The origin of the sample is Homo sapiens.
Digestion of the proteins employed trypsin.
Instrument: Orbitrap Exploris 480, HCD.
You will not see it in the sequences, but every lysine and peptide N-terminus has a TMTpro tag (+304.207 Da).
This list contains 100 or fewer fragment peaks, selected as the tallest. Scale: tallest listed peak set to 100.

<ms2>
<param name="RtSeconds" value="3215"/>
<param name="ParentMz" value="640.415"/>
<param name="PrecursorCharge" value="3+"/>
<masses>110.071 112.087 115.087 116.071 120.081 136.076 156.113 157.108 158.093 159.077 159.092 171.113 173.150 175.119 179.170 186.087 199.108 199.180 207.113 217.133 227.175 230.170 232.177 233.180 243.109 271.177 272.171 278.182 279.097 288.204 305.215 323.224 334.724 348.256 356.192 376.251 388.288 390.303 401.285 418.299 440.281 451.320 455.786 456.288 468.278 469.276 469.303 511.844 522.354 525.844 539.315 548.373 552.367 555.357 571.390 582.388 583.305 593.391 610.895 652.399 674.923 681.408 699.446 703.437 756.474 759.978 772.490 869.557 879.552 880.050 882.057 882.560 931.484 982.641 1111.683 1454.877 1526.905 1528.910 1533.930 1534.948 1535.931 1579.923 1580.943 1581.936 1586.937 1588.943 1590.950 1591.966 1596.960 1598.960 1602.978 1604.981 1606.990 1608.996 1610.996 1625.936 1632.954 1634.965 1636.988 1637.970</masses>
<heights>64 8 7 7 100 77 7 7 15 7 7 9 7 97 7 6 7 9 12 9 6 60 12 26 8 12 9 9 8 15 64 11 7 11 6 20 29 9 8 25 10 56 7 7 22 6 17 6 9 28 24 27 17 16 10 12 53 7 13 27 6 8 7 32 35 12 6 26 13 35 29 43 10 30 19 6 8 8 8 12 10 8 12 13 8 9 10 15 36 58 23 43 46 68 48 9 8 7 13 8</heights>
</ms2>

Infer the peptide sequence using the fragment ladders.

In neutral form, the 3+ precursor at m/z 640.415 has a mass of 1918.223 Da.

Take water plus a proton (19.018) as the start and read the y series from the C-terminus:
y1 175.119: +156.101 = R
y2 288.204: +113.085 = L/I
y3 401.285: +113.081 = L/I
y5 571.390: +170.105 = a mass that would fit A + V, or G + L/I
y6 699.446: +128.056 = Q
y7 756.474: +57.028 = G
y8 869.557: +113.083 = L/I
y9 982.641: +113.084 = L/I
y10 1111.683: +129.042 = E
Last y ion to MH+: 807.55 = a mass that would fit A + K(+304.21), after taking off the terminal +304.21

Together the steps give <gap 807.55>ELLGQ<gap 170.105>LLR, with each open stretch written as its mass. Each L may be isoleucine.

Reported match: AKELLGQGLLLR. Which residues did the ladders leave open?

807.55: [+304.2071]-AK[+304.2071], 807.546 by calculation
170.105: GL, 170.106 by calculation
The whole peptide comes to 1918.222 Da, against 1918.223 measured.

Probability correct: 0.99
Interpreted peaks:
y(1) 175.119
tag ion 305.215
y(7) 756.474
b(8)^2+ 703.437
y(9) 982.641
b(4)^2+ 525.844
y(8) 869.557
b(1) 376.251
y(10) 1111.683
b(3)^2+ 469.303
y(2) 288.204
y(1)-17 158.093
b(6)^2+ 610.895
b(9)^2+ 759.978
b(5)^2+ 582.388
y(2)-17 271.177
a(1) 348.256
y(5) 571.390
internal-GQG 243.109
y(3) 401.285
R-17 immonium 112.087
y(6) 699.446
y(1)-18 157.108
y(11)^2+ 772.490
b(7)^2+ 674.923
internal-LGQG 356.192